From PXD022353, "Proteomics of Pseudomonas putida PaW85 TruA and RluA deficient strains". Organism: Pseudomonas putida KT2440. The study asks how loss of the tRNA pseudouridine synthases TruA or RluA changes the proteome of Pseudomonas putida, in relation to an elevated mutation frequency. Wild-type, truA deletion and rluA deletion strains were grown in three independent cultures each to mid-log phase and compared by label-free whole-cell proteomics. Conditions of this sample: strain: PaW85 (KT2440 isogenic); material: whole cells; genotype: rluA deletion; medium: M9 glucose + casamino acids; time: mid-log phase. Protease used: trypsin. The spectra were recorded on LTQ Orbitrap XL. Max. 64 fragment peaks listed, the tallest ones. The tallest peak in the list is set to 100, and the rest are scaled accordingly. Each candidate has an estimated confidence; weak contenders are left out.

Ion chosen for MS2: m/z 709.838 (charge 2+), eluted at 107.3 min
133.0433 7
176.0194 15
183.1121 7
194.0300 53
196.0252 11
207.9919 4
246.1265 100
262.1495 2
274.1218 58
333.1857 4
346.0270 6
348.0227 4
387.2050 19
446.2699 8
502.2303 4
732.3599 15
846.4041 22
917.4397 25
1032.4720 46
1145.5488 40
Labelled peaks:
| m/z | ion |
|---|---|
| 262.15 | y2+ |
| 333.19 | y3+ |
| 446.27 | y4+ |
| 732.36 | y7+ |
| 846.40 | y8+ |
| 917.44 | y9+ |
| 1032.47 | y10+ |
| 1145.55 | y11+ |
| 274.12 | b2+ |
| 387.21 | b3+ |
| 502.23 | b4+ |
| 133.04 | a1+ |
| 246.13 | a2+ |
Hits:
1) C[+57.0215]LLDANGNDLASR (0.75)
2) C[+57.0215]LLDANGNDLSAR (0.20)
Another sequence also explains some of the peaks.